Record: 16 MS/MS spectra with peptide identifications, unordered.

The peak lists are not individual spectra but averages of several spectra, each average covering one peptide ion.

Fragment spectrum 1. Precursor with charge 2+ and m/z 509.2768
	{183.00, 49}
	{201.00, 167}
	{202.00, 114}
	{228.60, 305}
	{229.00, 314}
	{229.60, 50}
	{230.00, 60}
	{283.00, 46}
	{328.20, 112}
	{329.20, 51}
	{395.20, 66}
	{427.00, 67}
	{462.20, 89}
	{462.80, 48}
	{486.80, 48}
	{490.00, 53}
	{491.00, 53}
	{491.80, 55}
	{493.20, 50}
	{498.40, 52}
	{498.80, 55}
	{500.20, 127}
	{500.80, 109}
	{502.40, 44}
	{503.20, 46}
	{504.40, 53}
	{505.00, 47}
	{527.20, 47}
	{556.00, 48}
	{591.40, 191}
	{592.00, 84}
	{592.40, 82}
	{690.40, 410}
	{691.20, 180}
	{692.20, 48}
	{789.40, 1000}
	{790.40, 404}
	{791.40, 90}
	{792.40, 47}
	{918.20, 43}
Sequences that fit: {"VEVVESVEK": "99%"}
Order not fixed by the main ion series: V1-E2, S6-K9
Fragment ions:
a2: 201.00
b2: 229.00
b3: 328.20
y7^2: 395.20
y4: 462.20
precursor-18^2: 500.20
y5: 591.40
y6: 690.40
y7: 789.40
y7 M+1: 790.40

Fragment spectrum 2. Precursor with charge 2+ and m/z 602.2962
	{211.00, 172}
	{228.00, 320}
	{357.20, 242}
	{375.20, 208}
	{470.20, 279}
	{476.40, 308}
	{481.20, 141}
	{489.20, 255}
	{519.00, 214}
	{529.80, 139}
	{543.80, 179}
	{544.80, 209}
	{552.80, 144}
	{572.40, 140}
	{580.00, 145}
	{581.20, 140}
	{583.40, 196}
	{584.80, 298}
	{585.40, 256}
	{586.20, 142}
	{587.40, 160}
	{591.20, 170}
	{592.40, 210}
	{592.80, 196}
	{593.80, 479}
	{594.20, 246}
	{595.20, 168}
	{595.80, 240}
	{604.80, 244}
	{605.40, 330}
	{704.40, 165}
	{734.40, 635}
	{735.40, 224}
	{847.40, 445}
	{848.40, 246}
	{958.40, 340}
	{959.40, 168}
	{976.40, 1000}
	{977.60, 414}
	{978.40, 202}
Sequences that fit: {"VQELEETAER": "99%"}
Order not fixed by the main ion series: A8-R10
Fragment ions:
b2-17: 211.00
b2: 228.00
b3: 357.20
y3: 375.20
b4: 470.20
y4: 476.40
y9^2: 552.80
y5: 605.40
y6: 734.40
y6 M+1: 735.40
y7: 847.40
y7 M+1: 848.40
y8: 976.40
y8 M+1: 977.60

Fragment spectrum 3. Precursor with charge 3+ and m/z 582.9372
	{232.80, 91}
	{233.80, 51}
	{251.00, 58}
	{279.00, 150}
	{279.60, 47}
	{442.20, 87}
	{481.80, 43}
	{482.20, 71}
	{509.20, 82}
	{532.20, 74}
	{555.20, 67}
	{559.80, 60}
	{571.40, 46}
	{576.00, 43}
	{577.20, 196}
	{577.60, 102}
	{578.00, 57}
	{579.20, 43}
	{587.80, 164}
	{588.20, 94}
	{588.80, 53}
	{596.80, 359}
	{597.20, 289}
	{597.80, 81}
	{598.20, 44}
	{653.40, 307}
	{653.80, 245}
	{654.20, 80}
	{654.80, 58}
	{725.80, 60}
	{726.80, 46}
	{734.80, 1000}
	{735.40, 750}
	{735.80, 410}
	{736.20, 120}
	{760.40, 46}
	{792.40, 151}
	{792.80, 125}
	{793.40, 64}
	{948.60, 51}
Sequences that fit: {"YDYIETTTYDGLHR": "99%"}
Order not fixed by the main ion series: Y9-D10, G11-R14
Fragment ions:
a2: 251.00
b2: 279.00
b3: 442.20
y8^2: 481.80
y4: 482.20
y9^2: 532.20
b4: 555.20
precursor-18^3: 577.20
y10-18^2: 587.80
y10^2: 596.80
y11^2: 653.40
y12-18^2: 725.80
y12^2: 734.80
y6: 760.40
y13^2: 792.40

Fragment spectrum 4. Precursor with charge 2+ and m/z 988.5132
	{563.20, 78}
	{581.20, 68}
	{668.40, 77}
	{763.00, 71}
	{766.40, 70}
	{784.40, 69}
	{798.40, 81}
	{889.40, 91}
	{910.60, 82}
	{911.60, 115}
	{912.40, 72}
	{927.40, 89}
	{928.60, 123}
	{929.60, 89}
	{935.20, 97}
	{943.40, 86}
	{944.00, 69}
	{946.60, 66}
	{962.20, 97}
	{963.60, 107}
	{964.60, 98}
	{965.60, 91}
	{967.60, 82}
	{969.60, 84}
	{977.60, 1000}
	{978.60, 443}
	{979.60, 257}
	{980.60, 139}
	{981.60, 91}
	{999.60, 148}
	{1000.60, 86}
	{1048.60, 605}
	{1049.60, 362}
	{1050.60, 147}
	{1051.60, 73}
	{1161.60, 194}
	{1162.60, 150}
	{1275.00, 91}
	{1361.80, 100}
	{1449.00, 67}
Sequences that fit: {"VVSQNSSLLAPMSVDAVMK": "90%"}
Order not fixed by the main ion series: V1-N5, S7-L8, P11-V14, D15-K19
Fragment ions:
y5: 563.20
b8-17: 798.40
b9-18: 910.60
b9-17: 911.60
b9-17 M+1: 912.40
b9: 928.60
b9 M+1: 929.60
y9: 977.60
y9 M+1: 978.60
b10: 999.60
b10 M+1: 1000.60
y10: 1048.60
y10 M+1: 1049.60
y11: 1161.60
y11 M+1: 1162.60
y13: 1361.80
y14: 1449.00

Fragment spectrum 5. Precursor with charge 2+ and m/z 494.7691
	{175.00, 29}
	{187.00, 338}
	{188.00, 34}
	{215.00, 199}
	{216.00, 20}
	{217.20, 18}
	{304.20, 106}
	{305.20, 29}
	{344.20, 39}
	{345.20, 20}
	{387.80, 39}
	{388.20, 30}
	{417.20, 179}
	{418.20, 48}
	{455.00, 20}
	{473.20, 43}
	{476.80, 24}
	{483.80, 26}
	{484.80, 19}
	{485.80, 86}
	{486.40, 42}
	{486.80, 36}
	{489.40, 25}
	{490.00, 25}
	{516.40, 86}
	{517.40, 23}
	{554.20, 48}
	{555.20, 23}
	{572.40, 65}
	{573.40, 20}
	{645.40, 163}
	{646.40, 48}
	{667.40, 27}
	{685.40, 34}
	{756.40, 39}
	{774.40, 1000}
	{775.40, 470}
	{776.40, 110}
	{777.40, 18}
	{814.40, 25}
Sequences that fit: {"TLEEVLER": "99%"}
Order not fixed by the main ion series: T1-L2
Fragment ions:
y1: 175.00
a2: 187.00
b2: 215.00
y2: 304.20
b3: 344.20
y6^2: 387.80
y3: 417.20
y3 M+1: 418.20
b4: 473.20
precursor-18^2: 485.80
y4: 516.40
y4 M+1: 517.40
b5-18: 554.20
b5-18 M+1: 555.20
b5: 572.40
b5 M+1: 573.40
y5: 645.40
y5 M+1: 646.40
b6-18: 667.40
b6: 685.40
y6-18: 756.40
y6: 774.40
y6 M+1: 775.40
b7: 814.40

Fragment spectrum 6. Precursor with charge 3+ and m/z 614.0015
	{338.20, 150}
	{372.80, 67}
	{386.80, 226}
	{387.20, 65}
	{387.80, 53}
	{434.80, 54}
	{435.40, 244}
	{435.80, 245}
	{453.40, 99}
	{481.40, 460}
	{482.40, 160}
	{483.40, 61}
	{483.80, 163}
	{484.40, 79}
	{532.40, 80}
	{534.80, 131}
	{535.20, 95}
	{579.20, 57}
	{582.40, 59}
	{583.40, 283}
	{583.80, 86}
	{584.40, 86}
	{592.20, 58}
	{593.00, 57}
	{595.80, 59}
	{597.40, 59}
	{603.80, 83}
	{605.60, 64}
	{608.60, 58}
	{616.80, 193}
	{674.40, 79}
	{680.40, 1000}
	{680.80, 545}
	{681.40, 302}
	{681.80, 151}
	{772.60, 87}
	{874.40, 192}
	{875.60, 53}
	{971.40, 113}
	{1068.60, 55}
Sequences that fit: {"RPGGIPPPPPPPSSAIM(ox)R": "99%"}
Order not fixed by the main ion series: R1-I5, S13-R18
Fragment ions:
b7^2: 338.20
b8^2: 386.80
y3 or b9^2: 435.40
a5: 453.40
b5: 481.40
b5 M+1: 482.40
b10^2: 483.80
b11^2: 532.40
y10^2: 534.80
y11^2: 583.40
y6: 680.40
y13^2: 680.80
b8: 772.60
y8: 874.40
y8 M+1: 875.60
y9: 971.40
y10: 1068.60

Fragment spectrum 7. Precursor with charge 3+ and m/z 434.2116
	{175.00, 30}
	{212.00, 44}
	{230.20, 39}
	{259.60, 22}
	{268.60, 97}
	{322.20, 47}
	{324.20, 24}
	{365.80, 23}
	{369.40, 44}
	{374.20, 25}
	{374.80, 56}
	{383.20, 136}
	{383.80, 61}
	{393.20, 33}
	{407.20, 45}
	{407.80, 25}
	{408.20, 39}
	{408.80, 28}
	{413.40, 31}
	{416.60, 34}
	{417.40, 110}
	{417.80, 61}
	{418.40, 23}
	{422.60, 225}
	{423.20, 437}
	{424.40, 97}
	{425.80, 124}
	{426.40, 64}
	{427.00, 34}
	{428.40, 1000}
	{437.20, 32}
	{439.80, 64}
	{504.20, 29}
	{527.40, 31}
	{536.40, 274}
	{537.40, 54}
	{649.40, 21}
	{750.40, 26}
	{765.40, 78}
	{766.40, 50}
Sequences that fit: {"TKYENELTM(ox)R": "99%"}
Order not fixed by the main ion series: T1-K2, E4-E6, M9-R10
Fragment ions:
b2: 230.20
y4^2: 268.60
y2: 322.20
b6^2: 383.20
b3: 393.20
y3: 423.20
y3 M+1: 424.40
precursor-18^3: 428.40
b7^2: 439.80
y4 or y8^2: 536.40
b6: 765.40
b6 M+1: 766.40

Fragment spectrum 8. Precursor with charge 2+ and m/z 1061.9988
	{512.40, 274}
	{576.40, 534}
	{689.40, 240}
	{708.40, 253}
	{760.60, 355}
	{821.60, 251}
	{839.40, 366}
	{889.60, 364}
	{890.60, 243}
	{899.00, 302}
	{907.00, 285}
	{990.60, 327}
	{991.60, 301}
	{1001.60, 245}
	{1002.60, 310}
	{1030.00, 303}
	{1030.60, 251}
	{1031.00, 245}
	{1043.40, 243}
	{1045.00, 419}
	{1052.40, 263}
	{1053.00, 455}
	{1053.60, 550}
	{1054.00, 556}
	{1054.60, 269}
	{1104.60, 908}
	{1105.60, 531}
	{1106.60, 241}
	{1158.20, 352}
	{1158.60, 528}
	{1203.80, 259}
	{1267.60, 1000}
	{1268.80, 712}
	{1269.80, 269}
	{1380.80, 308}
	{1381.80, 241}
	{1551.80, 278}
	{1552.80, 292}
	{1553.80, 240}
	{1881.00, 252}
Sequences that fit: {"YFGGFGNLYNTEAIM(ox)ANPK": "99%"}
Order not fixed by the main ion series: Y1-F2, G3-F5, G6-N7, M15-K19
Fragment ions:
y5: 576.40
y6: 689.40
y7: 760.60
b8-17: 839.40
y8: 889.60
y8 M+1: 890.60
y17^2: 907.00
y9: 990.60
b9-18: 1001.60
precursor-18^2: 1053.00
y10: 1104.60
y10 M+1: 1105.60
y11: 1267.60
y12: 1380.80
y12 M+1: 1381.80
y14: 1551.80
y14 M+1: 1552.80

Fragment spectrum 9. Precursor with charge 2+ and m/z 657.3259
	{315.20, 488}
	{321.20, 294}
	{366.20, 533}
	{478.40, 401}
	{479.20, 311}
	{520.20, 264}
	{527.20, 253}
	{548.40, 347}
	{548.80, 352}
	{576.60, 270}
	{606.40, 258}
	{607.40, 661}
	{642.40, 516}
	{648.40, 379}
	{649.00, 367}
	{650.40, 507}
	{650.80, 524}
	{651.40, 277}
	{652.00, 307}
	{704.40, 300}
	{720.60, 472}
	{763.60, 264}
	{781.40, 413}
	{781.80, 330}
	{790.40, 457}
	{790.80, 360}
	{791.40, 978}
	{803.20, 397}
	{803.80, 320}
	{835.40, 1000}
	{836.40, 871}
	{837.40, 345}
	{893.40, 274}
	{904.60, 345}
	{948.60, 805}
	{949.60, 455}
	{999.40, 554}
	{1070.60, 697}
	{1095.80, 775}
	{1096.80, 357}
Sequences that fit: {"SMFLDIEYAPK": "99%"}
Order not fixed by the main ion series: S1-M2, P10-K11
Fragment ions:
y3: 315.20
b3: 366.20
y4: 478.40
y9^2: 548.40
y5: 607.40
precursor-18^2: 648.40
y6: 720.60
y7: 835.40
y8: 948.60
y8 M+1: 949.60
b8: 999.40
b9: 1070.60
y9: 1095.80
y9 M+1: 1096.80

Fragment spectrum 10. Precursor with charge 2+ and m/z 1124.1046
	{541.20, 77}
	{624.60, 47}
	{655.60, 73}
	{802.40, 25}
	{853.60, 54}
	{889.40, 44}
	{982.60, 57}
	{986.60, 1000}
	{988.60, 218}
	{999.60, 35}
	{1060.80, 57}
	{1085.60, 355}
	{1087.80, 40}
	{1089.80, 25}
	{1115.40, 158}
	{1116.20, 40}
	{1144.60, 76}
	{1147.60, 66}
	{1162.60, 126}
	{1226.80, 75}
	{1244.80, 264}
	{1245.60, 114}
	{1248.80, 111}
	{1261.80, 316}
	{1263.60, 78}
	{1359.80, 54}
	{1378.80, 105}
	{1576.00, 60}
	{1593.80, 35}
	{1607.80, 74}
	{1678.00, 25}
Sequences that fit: {"VIANTAATQEYVPSFNPIALK": "90%"}
Order not fixed by the main ion series: V1-A6, A7-E10, P17-K21
Fragment ions:
y5: 541.20
y6: 655.60
y7: 802.40
b9-17: 853.60
y8: 889.40
y9: 986.60
b10: 999.60
y10: 1085.60
precursor-18^2: 1115.40
b11-18: 1144.60
b11: 1162.60
b12-17: 1244.80
y11: 1248.80
b12: 1261.80
y12-18: 1359.80
y15: 1678.00

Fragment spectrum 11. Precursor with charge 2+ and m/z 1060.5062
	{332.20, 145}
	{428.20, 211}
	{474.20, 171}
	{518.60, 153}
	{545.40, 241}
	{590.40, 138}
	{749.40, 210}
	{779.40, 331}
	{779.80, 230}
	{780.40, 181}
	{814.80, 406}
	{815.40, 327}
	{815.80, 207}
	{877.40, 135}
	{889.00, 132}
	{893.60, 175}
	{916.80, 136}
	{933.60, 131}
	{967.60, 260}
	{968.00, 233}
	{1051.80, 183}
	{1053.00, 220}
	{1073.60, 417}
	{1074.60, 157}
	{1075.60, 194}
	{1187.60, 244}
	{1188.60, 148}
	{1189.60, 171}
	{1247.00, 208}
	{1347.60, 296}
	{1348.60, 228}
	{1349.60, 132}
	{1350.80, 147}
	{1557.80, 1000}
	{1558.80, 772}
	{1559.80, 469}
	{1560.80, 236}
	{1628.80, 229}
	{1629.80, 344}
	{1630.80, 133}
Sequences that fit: {"SVSAFAPIC(cam)NPVQC(cam)AWGQK": "99%"}
Order not fixed by the main ion series: S1-V2, S3-F5, P7-I8, P11-V12, C14-W16, G17-K19
Fragment ions:
y3: 332.20
b5-18: 474.20
b6-18: 545.40
y6: 749.40
y13^2: 779.40
y14^2: 814.80
y7: 877.40
b9: 933.60
y17^2: 967.60
precursor-18^2: 1051.80
y9: 1073.60
y9 M+1: 1074.60
y10: 1187.60
y10 M+1: 1188.60
y11: 1347.60
y11 M+1: 1348.60
y13: 1557.80
y13 M+1: 1558.80
y14: 1628.80

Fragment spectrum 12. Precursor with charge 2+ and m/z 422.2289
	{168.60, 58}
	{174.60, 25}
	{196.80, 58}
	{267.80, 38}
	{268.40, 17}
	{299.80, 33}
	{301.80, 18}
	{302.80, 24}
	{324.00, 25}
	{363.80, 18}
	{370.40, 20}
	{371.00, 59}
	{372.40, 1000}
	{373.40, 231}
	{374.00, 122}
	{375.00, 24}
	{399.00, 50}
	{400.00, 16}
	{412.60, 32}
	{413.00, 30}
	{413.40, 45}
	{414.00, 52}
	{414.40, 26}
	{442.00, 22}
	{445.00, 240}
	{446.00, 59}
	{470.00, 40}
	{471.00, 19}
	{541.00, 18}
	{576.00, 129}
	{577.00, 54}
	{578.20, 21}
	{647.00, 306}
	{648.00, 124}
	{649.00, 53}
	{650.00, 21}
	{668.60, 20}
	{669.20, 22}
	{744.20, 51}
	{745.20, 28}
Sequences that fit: {"VPAMAAQR": "99%"}
Order not fixed by the main ion series: none
Fragment ions:
b2: 196.80
b3: 267.80
y6^2: 324.00
a4: 371.00
y7^2: 372.40
y3: 374.00
y3 M+1: 375.00
b4: 399.00
b4 M+1: 400.00
precursor-18^2: 413.00
a5: 442.00
y4: 445.00
y4 M+1: 446.00
b5: 470.00
b6: 541.00
y5: 576.00
y5 M+1: 577.00
y6: 647.00
y6 M+1: 648.00
b7: 669.20
y7: 744.20
y7 M+1: 745.20

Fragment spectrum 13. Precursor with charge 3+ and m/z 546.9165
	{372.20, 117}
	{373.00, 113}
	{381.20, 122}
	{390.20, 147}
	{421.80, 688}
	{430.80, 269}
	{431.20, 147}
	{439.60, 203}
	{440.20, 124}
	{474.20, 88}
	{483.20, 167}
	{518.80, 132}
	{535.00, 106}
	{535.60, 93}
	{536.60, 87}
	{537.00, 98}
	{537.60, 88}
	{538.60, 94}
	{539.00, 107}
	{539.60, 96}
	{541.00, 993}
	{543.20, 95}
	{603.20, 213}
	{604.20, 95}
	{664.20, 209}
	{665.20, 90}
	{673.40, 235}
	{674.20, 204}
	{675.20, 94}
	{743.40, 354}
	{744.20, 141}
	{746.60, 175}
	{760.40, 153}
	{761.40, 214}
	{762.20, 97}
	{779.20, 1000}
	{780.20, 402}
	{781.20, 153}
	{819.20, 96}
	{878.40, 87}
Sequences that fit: {"SC(cam)ILEASVDDC(cam)IEK": "90%"}
Order not fixed by the main ion series: S1-L4, D10-K14
Fragment ions:
b7-18^2 or y3-17: 372.20
b7^2: 381.20
y6^2: 390.20
b8-18^2: 421.80
b8^2 or y7-18^2: 430.80
y7^2: 439.60
b4: 474.20
y8^2: 483.20
y9^2: 518.80
precursor-18^3: 541.00
b5: 603.20
b5 M+1: 604.20
y5: 664.20
y5 M+1: 665.20
b12-18^2: 673.40
y6: 779.20
y6 M+1: 780.20
y7: 878.40

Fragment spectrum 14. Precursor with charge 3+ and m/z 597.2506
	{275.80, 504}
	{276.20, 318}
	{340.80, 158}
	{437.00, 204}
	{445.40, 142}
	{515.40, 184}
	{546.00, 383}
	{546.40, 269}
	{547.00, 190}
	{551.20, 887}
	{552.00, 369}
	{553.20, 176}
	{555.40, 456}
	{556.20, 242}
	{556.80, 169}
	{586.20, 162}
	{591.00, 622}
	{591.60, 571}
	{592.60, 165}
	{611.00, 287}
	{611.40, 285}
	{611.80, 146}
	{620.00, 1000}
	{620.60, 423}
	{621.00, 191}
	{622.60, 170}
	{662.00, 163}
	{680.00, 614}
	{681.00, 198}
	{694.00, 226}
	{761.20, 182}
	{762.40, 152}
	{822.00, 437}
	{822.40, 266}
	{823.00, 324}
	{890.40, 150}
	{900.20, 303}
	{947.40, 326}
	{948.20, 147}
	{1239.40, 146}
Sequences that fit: {"WETESQEGYEPFC(cam)K": "90%"}
Order not fixed by the main ion series: W1-E4, S5-Q6, P11-C13
Fragment ions:
y4^2: 276.20
y5^2: 340.80
b7^2: 445.40
y8^2: 515.40
b4: 546.00
y4: 551.20
b9^2: 555.40
b10-18^2: 611.40
b10^2: 620.00
y10^2: 622.60
y5: 680.00
y5 M+1: 681.00
b6: 761.20
b13^2: 822.00
b7: 890.40
y7: 900.20
b8: 947.40
b10: 1239.40

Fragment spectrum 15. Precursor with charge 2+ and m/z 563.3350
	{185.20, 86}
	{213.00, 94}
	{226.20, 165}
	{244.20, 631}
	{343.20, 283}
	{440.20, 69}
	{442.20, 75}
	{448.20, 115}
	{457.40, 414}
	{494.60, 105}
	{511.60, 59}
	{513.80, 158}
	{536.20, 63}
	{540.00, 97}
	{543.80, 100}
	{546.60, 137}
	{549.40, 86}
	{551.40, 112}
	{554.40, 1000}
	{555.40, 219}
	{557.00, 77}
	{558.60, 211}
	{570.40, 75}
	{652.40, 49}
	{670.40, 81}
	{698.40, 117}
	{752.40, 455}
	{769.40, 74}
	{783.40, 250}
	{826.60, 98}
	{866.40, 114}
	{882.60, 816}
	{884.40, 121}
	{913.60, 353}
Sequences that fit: {"VLSGAQQVVPK": "99%"}
Order not fixed by the main ion series: P10-K11
Fragment ions:
a2: 185.20
b2: 213.00
y2-18: 226.20
y2: 244.20
y3: 343.20
y4: 442.20
y9^2: 457.40
y10^2: 513.80
precursor-18^2: 554.40
y5: 570.40
y6: 698.40
y7-17: 752.40
y7: 769.40
b8: 783.40
y8: 826.60
b9: 882.60
y9: 913.60

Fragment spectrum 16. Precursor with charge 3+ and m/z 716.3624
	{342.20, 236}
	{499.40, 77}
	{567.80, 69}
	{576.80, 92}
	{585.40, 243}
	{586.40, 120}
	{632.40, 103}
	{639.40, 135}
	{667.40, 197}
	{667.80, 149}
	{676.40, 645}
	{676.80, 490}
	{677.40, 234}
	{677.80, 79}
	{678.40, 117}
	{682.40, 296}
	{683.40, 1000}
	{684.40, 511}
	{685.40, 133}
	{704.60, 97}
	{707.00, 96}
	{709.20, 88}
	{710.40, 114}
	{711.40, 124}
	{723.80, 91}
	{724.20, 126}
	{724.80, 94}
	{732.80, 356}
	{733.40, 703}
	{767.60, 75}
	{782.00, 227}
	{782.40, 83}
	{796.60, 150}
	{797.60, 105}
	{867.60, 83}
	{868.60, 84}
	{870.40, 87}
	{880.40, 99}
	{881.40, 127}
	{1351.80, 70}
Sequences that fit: {"TPEQEPSTPNAQALPSNPLR": "90%"}
Protein's organism: Danio rerio; Order not fixed by the main ion series: T1-E5, S7-T8, P9-A11, P15-S16, N17-R20
Fragment ions:
y4: 499.40
b11-18^2: 567.80
b11^2: 576.80
b5: 585.40
y12^2: 639.40
b13-18^2: 667.40
b13^2: 676.40
b6: 682.40
y6: 683.40
y6 M+1: 684.40
precursor-18^3: 710.40
b14^2: 732.80
y15^2: 782.40
y7: 796.60
y8: 867.60
b8: 870.40
b13: 1351.80

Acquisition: Sample from Danio rerio. Ion dissociation was performed by CID. Fragment tolerance: 0.5 m/z.